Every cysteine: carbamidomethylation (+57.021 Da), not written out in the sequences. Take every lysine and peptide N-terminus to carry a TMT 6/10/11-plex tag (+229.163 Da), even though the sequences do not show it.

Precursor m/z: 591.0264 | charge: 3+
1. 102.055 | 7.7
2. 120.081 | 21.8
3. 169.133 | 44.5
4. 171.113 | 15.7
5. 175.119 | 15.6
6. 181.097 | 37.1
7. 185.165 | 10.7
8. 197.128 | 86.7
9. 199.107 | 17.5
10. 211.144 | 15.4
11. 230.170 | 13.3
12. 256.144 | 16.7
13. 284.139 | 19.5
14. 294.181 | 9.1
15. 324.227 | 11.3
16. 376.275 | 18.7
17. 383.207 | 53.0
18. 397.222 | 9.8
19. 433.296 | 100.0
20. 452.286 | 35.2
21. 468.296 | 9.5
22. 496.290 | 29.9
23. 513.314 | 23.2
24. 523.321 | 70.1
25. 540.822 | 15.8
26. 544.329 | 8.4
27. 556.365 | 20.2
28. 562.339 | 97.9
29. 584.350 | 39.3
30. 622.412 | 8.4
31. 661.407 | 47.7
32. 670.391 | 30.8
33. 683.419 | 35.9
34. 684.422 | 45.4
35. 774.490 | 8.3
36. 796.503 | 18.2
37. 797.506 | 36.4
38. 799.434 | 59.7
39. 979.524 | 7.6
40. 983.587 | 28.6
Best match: IVNPVNPWVFK
Certainty: 0.90
Modifications: only the fixed ones; Calculated monoisotopic mass: 1770.0598 Da; Explained intensity: 7%; Cleavages seen: 3 of 10; Precursor neutral mass: 1770.057 Da
What each peak is:
y1	376.275
y3	622.412
b3	556.365
Imm-F	120.081
cleaved tag	230.170

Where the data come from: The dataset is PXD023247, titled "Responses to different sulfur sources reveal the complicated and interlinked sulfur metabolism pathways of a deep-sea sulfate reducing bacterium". This one is from Oceanidesulfovibrio marinus. Conditions of this sample: run type: fraction series; strain: CS1; material: cells. The digest was prepared with trypsin. Data were collected with HCD fragmentation on Q Exactive Plus.